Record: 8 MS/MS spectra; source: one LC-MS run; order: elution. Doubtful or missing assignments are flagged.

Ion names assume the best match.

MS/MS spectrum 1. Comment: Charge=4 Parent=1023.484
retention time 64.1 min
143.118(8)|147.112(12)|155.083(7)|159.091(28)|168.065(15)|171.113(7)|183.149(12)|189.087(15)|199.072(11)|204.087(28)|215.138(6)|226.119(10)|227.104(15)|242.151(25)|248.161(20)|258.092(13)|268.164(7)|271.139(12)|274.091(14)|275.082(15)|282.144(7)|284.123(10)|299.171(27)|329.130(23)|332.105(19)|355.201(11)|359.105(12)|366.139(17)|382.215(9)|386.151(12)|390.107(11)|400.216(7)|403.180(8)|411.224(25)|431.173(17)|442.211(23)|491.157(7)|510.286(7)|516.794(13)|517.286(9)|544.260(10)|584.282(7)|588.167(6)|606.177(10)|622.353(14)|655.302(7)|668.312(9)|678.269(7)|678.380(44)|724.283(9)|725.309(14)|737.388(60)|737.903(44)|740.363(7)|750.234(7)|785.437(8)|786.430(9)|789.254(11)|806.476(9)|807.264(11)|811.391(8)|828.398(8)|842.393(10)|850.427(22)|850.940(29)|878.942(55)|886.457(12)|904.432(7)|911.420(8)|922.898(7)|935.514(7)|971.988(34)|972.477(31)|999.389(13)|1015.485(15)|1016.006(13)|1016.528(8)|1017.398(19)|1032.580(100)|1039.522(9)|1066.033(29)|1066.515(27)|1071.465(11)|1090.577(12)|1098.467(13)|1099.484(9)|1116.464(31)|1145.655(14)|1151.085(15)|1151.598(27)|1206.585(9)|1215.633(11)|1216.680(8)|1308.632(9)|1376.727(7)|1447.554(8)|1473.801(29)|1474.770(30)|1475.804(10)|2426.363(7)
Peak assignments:
y1: 147.11
y2: 248.16
y3: 411.22
y4: 510.29
y6: 678.38
y7: 806.48
y8: 935.51
y9: 1032.58
y9(2+): 516.79
y10: 1145.66
y11: 1216.68
y12: 1376.73
y13: 1473.80
y13(2+): 737.39
y15(2+): 850.43
y16(2+): 878.94
y17(2+): 971.99
y19(2+): 1066.03
y21(2+): 1151.09
b5: 491.16
b6: 606.18
b8: 750.23
b9: 807.26
b11: 1017.40
b12: 1116.46
b15: 1447.55
y22-NH3(2+): 1206.59
b2-H2O: 199.07
b3-H2O: 359.11
b6-H2O: 588.17
b9-H2O: 789.25
b11-H2O: 999.39
b12-H2O: 1098.47
a2: 189.09
GI-CO internal: 143.12
GP internal: 155.08
GI internal: 171.11
IT internal: 215.14
PE internal: 227.10
LQ internal: 242.15
PC(cam) internal: 258.09
GPL internal: 268.16
NGV internal: 271.14
C(cam)N internal: 275.08
GPE internal: 284.12
LQG internal: 299.17
C(cam)GGD internal: 390.11
QGIT internal: 400.22
VC(cam)NG internal: 431.17
PC(cam)AL internal: 442.21
PLVC(cam)N internal: 584.28
PEKPAV internal: 622.35
imm(W): 159.09
Candidates:
* DTC(cam)GGDSGGPLVC(cam)NGVLQGITSWGPEPC(cam)ALPEKPAVYTK picked at isotope +3 - 90%
Elemental formula: C176H275N47O59S3
Matched intensity: 60%

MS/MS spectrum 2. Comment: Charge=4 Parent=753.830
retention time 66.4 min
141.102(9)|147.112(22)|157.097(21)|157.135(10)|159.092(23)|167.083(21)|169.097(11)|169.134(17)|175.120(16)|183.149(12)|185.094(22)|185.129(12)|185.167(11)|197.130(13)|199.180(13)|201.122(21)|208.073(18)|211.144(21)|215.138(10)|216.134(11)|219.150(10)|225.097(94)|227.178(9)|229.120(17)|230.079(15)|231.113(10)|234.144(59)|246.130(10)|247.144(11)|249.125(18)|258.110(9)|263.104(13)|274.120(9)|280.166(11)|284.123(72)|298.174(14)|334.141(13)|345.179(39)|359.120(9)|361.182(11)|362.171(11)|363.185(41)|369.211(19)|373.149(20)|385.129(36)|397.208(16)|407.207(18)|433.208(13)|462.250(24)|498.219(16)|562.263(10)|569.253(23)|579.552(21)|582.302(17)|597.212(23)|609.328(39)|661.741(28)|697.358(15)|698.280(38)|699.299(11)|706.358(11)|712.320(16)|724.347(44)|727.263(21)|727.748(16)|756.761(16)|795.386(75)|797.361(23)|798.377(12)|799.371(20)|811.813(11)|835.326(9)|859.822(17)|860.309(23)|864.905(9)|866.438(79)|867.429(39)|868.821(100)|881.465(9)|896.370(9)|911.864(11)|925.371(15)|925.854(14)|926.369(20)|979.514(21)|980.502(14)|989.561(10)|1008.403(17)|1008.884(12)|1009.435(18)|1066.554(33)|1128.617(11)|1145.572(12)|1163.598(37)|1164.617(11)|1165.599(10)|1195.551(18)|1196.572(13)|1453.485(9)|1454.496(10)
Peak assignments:
y1: 147.11
y2: 234.14
y3: 363.19
y4: 462.25
y5: 609.33
y6: 724.35
y7: 795.39
y8: 866.44
y9: 979.51
y10: 1066.55
y11: 1163.60
y11(2+): 582.30
b2: 225.10
b3: 385.13
b4: 498.22
b5: 569.25
b6: 698.28
b7: 797.36
b10(2+): 597.21
b11(2+): 661.74
b12: 1453.49
b12(2+): 727.26
b15(2+): 868.82
b16(2+): 925.37
y2-H2O: 216.13
y3-H2O: 345.18
y11-H2O: 1145.57
b15-H2O(2+): 859.82
b15-NH3(2+): 860.31
b18-H2O(2+): 1008.40
b18-NH3(2+): 1008.88
PA-CO internal: 141.10
PS-CO internal: 157.10
IA-CO internal: 157.14
PS-H2O internal: 167.08
PA internal: 169.10
LP-CO internal: 183.15
PS internal: 185.09
IA internal: 185.13
SL internal: 201.12
LP internal: 211.14
FV-CO internal: 219.15
EV internal: 229.12
ND internal: 230.08
FV internal: 247.14
AAD internal: 258.11
DF internal: 263.10
C(cam)I internal: 274.12
LPS-H2O internal: 280.17
PAD internal: 284.12
LPS internal: 298.17
ADF internal: 334.14
NDE internal: 359.12
DFV internal: 362.17
PSLA internal: 369.21
PADL internal: 397.21
ADFV internal: 433.21
b12 13C: 1454.50
Candidates:
* SHC(cam)IAEVENDEMPADLPSLAADFVESK and a potassium ion in place of a proton (+37.956 Da), position not fixed by the fragments - 90%

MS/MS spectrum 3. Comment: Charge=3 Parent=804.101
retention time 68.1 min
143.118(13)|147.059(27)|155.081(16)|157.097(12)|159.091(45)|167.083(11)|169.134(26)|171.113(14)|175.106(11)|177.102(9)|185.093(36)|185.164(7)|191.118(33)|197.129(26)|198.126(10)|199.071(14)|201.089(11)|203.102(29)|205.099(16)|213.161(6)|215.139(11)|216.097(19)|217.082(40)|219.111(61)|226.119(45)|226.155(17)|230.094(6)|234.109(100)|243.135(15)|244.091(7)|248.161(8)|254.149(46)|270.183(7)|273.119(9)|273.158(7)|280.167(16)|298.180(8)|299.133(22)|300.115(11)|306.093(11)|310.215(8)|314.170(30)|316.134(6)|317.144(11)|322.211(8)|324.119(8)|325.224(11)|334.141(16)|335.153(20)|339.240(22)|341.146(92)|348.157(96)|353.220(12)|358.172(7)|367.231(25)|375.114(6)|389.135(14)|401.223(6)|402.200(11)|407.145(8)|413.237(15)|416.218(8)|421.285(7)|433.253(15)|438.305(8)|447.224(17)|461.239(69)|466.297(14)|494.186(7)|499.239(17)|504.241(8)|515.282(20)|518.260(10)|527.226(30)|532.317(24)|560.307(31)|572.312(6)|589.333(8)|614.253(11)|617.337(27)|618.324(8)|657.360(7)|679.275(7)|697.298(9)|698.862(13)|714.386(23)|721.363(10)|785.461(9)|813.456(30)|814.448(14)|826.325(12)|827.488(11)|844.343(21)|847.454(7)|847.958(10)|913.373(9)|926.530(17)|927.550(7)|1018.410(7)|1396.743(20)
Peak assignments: nothing assigned
Candidates: none found

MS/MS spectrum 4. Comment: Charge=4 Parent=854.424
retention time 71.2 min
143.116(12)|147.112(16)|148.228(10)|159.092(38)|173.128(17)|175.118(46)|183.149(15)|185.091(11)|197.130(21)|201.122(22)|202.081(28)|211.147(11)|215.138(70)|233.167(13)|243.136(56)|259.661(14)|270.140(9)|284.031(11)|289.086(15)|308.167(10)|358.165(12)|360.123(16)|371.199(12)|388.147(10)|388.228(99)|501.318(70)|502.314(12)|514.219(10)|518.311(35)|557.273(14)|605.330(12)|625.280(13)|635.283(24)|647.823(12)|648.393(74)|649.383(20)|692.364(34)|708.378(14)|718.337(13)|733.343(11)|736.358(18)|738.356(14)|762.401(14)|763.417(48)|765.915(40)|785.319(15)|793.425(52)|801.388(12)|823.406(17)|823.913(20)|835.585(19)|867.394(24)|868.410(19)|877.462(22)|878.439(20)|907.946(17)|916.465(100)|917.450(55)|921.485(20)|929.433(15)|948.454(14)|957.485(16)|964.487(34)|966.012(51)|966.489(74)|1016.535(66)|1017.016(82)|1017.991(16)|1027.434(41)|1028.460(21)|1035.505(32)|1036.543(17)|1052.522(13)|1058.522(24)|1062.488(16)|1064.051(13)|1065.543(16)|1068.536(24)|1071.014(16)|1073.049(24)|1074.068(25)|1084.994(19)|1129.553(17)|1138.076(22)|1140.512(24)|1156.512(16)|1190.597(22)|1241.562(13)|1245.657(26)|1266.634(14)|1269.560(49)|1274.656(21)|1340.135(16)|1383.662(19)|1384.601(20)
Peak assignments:
y1: 175.12
y4: 388.23
y5: 501.32
y6: 648.39
y7: 763.42
y8: 877.46
y9: 964.49
y10: 1035.51
y12: 1245.66
y14(2+): 765.92
y15(2+): 823.41
y16(2+): 916.47
y18(2+): 1016.54
y19(2+): 1073.05
b2: 243.14
b3: 358.17
b6: 736.36
b7: 867.39
b8: 1027.43
b8(2+): 514.22
b9: 1140.51
b10: 1269.56
b10(2+): 635.28
b17(2+): 1084.99
b23(2+): 1383.66
y4-NH3: 371.20
y16-NH3(2+): 907.95
y17-NH3(2+): 957.49
y19-H2O(2+): 1064.05
b12-H2O(2+): 733.34
a2: 215.14
a10: 1241.56
TV-CO internal: 173.13
TV internal: 201.12
SN internal: 202.08
ASND internal: 388.15
imm(W): 159.09
y15(2+) 13C: 823.91
Candidates:
* LEDLQHMC(cam)LELTVWDREPLASNDFLGGVR picked at isotope +1 - 99%
Elemental formula: C149H233N41O47S2
Matched intensity: 52%

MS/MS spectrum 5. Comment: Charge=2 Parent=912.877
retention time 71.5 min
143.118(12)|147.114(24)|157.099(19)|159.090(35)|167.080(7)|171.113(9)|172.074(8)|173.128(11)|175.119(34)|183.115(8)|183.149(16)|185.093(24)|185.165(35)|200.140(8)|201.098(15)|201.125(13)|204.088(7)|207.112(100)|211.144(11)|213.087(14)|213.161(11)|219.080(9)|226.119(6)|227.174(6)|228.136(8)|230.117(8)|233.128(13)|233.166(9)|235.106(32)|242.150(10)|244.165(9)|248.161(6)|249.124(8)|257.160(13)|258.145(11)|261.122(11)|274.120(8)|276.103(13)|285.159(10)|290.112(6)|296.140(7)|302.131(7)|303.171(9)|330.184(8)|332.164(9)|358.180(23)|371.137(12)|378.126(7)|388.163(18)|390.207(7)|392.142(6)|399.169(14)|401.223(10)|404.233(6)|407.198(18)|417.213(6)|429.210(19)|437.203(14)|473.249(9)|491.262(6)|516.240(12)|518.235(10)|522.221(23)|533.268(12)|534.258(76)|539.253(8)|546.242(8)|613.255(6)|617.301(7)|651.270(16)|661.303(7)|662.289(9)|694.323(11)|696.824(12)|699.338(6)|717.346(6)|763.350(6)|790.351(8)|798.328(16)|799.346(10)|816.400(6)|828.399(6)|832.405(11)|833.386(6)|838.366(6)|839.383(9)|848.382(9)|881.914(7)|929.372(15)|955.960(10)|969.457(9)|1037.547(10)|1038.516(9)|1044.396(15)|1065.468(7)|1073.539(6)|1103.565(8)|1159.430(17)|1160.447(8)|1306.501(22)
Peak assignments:
y1: 147.11
y3: 407.20
y4: 522.22
y5: 651.27
y6: 798.33
y7: 929.37
y8: 1044.40
y9: 1159.43
y10: 1306.50
b2: 235.11
y2-H2O: 258.15
b3-H2O: 274.12
b5-H2O: 388.16
b8-H2O: 763.35
a2: 207.11
GGL internal: 228.14
FDD internal: 378.13
Candidates:
* SFGGGLFDDMFEDMEK - 99%
Elemental formula: C80H113N17O28S2
Matched intensity: 27%

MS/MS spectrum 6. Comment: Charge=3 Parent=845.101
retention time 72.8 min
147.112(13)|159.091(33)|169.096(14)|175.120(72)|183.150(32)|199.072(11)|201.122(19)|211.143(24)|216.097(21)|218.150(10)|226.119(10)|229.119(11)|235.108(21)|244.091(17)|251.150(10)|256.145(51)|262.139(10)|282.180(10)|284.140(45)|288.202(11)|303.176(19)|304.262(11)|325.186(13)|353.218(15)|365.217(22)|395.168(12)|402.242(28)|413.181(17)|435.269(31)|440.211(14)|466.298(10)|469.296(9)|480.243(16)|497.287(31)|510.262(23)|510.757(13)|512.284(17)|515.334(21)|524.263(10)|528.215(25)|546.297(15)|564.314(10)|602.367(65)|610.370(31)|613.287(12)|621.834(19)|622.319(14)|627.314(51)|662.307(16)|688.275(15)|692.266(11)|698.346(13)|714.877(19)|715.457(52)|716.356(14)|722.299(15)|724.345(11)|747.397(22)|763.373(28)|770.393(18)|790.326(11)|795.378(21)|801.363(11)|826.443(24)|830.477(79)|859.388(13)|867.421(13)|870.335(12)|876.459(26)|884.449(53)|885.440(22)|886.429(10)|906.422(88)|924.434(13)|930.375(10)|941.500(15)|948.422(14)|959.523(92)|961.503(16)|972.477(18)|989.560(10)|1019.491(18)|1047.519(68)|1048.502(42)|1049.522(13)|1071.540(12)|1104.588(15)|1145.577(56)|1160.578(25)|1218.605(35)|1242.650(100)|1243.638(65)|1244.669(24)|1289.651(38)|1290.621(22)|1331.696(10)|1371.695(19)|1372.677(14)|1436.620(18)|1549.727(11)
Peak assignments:
y1: 175.12
y2: 303.18
y3: 402.24
y4: 515.33
y5: 602.37
y6: 715.46
y7: 830.48
y8: 959.52
y9: 1145.58
y10: 1242.65
y10(2+): 621.83
y11: 1371.70
b4: 497.29
b5: 610.37
b6: 770.39
b7: 884.45
b8: 1047.52
b8(2+): 524.26
b9: 1160.58
b10: 1289.65
y8-H2O: 941.50
b7-NH3: 867.42
a4: 469.30
EPW internal: 413.18
PWED internal: 528.22
imm(W): 159.09
Candidates:
* VFIHLC(cam)NYIEPWEDLSLVQR picked at isotope +2 - 99%
Elemental formula: C117H175N29O32S
Matched intensity: 42%

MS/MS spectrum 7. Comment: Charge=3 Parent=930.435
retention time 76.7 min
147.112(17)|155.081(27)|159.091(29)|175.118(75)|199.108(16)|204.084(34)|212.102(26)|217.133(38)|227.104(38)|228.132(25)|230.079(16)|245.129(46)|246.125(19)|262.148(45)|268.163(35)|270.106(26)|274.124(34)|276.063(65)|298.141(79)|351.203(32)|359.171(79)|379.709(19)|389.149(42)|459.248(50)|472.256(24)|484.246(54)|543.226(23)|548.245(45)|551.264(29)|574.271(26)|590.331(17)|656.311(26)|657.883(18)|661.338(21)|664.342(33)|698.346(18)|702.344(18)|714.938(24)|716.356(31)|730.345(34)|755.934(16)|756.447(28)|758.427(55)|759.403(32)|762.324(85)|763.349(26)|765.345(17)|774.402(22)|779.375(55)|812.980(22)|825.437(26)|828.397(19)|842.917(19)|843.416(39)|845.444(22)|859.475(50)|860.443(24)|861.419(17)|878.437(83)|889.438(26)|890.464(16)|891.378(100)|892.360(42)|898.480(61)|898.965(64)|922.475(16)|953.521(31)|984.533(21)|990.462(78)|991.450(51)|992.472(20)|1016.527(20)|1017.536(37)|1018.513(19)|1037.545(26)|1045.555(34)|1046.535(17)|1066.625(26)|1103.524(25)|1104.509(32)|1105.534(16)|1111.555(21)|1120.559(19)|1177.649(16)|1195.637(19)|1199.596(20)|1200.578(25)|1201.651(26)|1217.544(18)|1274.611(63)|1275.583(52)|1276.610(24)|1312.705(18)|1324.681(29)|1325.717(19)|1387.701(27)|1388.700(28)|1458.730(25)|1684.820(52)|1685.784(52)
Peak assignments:
y1: 175.12
y3: 459.25
y4: 574.27
y6: 762.32
y7: 891.38
y8: 990.46
y9: 1103.52
y11: 1274.61
y12: 1387.70
y13: 1458.73
y15: 1684.82
y15(2+): 842.92
y22(2+): 1200.58
b2: 274.12
b3: 389.15
b5: 543.23
b6: 656.31
b8: 828.40
b10: 1104.51
b16: 1685.78
a2: 246.13
PEA internal: 298.14
y15(2+) 13C: 843.42
y12 13C: 1388.70
Candidates:
* IC(cam)DPGLTAFEPEALGNLVEGMDFHR picked at isotope +1 - 75%
* IC(cam)DPGLTAFEPEALGN(deam)LVEGMDFHR - 10%
Deamidation and a 13C precursor both add about 1 Da.

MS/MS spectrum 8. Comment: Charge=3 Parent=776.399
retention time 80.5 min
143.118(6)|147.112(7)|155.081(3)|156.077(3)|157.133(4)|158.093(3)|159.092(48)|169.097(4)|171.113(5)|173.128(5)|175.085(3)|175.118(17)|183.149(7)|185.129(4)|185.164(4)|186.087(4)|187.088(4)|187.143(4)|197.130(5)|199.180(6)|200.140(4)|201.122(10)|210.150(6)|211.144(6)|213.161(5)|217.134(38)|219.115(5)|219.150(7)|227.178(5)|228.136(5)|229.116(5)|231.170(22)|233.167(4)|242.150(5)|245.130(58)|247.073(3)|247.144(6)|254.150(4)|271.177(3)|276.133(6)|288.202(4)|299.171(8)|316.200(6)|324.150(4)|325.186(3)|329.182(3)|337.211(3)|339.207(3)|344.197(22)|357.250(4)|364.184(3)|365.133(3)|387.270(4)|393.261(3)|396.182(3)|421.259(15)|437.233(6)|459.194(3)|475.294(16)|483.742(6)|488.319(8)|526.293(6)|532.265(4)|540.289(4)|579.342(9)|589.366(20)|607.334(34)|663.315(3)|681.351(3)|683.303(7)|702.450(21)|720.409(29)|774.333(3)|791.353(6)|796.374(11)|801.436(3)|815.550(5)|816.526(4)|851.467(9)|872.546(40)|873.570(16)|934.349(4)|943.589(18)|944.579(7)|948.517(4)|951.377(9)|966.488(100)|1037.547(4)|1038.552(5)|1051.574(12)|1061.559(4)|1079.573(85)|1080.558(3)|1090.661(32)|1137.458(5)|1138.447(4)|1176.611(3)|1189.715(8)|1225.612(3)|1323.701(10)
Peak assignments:
y1: 175.12
y2: 288.20
y3: 387.27
y4: 488.32
y5: 589.37
y6: 702.45
y8: 872.55
y9: 943.59
y10: 1090.66
y11: 1189.72
b3: 299.17
b4: 459.19
b7: 791.35
b8: 951.38
b9: 1137.46
y1-NH3: 158.09
b8-NH3: 934.35
a3: 271.18
AGI internal: 242.15
FAG internal: 276.13
imm(W): 159.09
Candidates:
* QAVC(cam)FGQC(cam)WVFAGILTTVLR picked at isotope +1 - 99%
Elemental formula: C106H164N28O27S2
Matched intensity: 26%

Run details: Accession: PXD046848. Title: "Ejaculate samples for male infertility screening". Source species: Homo sapiens. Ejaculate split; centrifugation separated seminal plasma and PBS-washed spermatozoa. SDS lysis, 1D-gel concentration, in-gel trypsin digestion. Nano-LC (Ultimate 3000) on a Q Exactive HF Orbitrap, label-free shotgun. The sample: material: seminal plasma; clinical group: healthy normozoospermic fertile. The proteins had been digested by trypsin. The instrument in this experiment was Q Exactive HF.